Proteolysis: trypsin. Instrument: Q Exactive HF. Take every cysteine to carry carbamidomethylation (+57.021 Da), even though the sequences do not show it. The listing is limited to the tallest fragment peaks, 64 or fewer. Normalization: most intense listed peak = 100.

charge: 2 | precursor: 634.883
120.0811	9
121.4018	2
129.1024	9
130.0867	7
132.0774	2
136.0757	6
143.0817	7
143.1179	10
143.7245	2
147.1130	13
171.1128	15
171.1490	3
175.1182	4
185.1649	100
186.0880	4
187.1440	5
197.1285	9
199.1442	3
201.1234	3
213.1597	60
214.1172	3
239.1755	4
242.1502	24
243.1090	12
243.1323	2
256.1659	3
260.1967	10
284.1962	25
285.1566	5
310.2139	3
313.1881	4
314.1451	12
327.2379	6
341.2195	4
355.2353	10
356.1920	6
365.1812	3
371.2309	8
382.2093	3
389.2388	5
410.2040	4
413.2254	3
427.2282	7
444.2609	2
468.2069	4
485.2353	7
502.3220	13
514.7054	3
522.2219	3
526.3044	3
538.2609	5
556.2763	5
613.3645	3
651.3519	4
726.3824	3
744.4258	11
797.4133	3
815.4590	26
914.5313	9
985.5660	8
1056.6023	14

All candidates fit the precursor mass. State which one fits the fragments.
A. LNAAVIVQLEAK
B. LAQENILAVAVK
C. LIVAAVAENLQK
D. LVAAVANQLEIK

Answer: D

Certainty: 99%
Fragment annotation:
y1-H2O: 129.10
y1-NH3: 130.09
int. AA: 143.08
int. VA-CO: 143.12
y1: 147.11
int. VA: 171.11
a2: 185.16
int. AN: 186.09
b2: 213.16
int. QL: 242.15
int. NQ: 243.11
int. LE: 243.13
y2: 260.20
b3: 284.20
int. VAN: 285.16
int. AAVA: 313.19
int. ANQ: 314.15
a4: 327.24
int. VAAV: 341.22
b4: 355.24
int. NQL: 356.19
y3-H2O: 371.23
y3: 389.24
int. ANQL: 427.23
int. NQLE: 485.24
y4: 502.32
y6: 744.43
y7: 815.46
y8: 914.53
y9: 985.57
y10: 1056.60